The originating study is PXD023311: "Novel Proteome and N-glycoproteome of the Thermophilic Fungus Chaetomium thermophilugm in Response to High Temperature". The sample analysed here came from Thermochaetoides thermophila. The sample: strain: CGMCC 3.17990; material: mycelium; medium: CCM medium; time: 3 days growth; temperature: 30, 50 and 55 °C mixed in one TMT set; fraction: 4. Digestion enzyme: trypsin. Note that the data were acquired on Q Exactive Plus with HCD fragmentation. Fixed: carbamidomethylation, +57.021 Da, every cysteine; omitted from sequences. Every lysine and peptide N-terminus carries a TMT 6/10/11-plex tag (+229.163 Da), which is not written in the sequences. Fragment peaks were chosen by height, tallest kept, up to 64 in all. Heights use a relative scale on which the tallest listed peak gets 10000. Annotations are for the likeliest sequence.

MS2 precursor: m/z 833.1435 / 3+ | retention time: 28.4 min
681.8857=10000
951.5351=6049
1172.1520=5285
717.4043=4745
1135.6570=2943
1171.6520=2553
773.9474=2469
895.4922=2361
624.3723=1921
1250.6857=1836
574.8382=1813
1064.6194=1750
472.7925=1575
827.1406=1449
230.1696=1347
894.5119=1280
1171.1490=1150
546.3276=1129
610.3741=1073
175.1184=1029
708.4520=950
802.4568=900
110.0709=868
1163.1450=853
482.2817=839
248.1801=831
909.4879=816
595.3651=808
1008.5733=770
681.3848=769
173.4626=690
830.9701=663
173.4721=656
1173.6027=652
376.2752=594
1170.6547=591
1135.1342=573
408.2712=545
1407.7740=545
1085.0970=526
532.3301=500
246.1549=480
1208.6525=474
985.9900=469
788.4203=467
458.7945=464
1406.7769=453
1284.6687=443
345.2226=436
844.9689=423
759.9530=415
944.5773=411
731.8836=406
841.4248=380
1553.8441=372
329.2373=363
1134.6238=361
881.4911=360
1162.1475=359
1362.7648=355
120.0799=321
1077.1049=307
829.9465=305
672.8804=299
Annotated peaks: Imm-H 110.0709, Imm-F 120.0799, y1 175.1184, cleaved tag 230.1696, y2 246.1549, b1 329.2373, y3 345.2226, b3++ 408.2712, b4++ 472.7925, y4 482.2817, b5++ 546.3276, b6++ 574.8382, y5 595.3651, b7++ 624.3723, b8-H2O++ 672.8804, b8++ 681.8857, y6 708.4520, b9++ 717.4043, b10++ 773.9474, b11++ 802.4568, precursor-H2O+++ 827.1406, b12++ 830.9701, y8 894.5119, b13++ 895.4922, b4 944.5773, y9 951.5351, b15++ 1008.5733, y10 1064.6194, b16++ 1077.1049, y18++ 1085.0970, y11 1135.6570, b18++ 1162.1475, y12 1250.6857, b8 1362.7648, y14 1406.7769, y14 M+1 1407.7740, y15 1553.8441
Candidates, best first:
1) VKEEFGVDALGGELLHVAR (99%)
Error: -0.8 ppm
Source protein: Uncharacterized protein (CTHT_0073750, G0SHX9)
Protein positions: 178-196
Organism: Chaetomium thermophilum